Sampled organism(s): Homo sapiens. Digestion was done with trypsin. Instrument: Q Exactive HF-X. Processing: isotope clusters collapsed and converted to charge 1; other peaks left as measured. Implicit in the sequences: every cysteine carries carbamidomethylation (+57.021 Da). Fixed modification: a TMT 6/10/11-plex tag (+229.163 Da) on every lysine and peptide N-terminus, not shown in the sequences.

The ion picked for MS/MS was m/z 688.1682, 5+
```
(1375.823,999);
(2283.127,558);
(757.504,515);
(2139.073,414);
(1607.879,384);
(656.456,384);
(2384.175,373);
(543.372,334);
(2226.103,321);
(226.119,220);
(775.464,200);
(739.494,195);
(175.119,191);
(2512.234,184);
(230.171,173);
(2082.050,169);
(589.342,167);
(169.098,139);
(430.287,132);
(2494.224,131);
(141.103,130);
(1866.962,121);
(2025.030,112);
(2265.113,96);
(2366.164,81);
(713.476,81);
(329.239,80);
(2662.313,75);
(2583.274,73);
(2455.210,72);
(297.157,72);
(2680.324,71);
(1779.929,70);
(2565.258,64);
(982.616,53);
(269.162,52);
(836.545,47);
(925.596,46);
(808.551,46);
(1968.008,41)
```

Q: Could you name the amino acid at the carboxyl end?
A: R (arginine).

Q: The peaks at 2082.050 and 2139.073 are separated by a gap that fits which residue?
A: Peak-to-peak difference 57.023; matches glycine (G), residue mass 57.021.

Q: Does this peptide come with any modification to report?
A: None.

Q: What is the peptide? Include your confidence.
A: VTLLTPAGATGSGGGTSGDSSKGEDKQDR, probability 0.99

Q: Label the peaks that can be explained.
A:
175.119	y1
775.464	y4
1607.879	y10
1779.929	y12
1866.962	y13
1968.008	y14
2025.030	y15
2082.050	y16
2139.073	y17
2226.103	y18
2283.127	y19
2384.175	y20
2455.210	y21
2512.234	y22
2583.274	y23
2680.324	y24
329.239	b1
430.287	b2
543.372	b3
656.456	b4
757.504	b5
925.596	b7
982.616	b8
2265.113	y19-H2O
2366.164	y20-H2O
2494.224	y22-H2O
2565.258	y23-H2O
739.494	b5-H2O
836.545	b6-H2O
141.103	internal PA-CO
169.098	internal PA
226.119	internal PAG
297.157	internal PAGA
230.171	whole tag

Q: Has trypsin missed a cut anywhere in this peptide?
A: The number of missed sites is 2: after K22 and K26.

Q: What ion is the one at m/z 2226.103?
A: m/z: 2226.103 | Ion: y18 | Description: the last 18 residues (SGGGTSGDSSKGEDKQDR), charge 1+

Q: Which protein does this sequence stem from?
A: Regulator of nonsense transcripts 3B (UPF3B, Q9BZI7), residues 14 to 42.